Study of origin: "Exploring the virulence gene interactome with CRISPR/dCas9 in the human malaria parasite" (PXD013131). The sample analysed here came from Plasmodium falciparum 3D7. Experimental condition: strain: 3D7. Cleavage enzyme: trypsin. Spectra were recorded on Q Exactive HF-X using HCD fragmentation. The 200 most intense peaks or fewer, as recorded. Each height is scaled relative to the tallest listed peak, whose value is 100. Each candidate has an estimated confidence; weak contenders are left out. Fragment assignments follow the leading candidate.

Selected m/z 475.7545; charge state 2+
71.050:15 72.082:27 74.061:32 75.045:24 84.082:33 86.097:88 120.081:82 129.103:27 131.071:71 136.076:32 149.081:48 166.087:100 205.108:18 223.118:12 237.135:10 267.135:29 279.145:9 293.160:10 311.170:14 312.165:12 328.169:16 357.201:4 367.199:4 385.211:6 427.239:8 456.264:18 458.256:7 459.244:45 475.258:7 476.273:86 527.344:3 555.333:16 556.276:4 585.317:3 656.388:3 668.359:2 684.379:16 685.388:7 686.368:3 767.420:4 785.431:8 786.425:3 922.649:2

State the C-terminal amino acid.
F, phenylalanine.

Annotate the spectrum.
166.087 (y1 +F); 267.135 (y2 +T); 357.201 (b3 +KPM); 456.264 (b4 +V); 555.333 (b5 +V); 684.379 (b6 +E); 785.431 (b7 +T); 767.420 (b7-H2O); 328.169 (int(PMV)); 427.239 (int(PMVV)); 72.082 (V immonium); 74.061 (T immonium); 84.082 (K-NH3 immonium); 120.081 (F immonium); 685.388 (b6 isotope)

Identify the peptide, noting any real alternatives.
{"KPMVVETF": 0.98}

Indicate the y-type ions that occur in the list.
y1 and y2.

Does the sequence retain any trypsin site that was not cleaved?
None were missed.

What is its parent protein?
Elongation factor 1-alpha (PF3D7_1357000, Q8I0P6), residues 394 to 401.

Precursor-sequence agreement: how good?
Expected m/z 475.7544; deviation +0.2 ppm.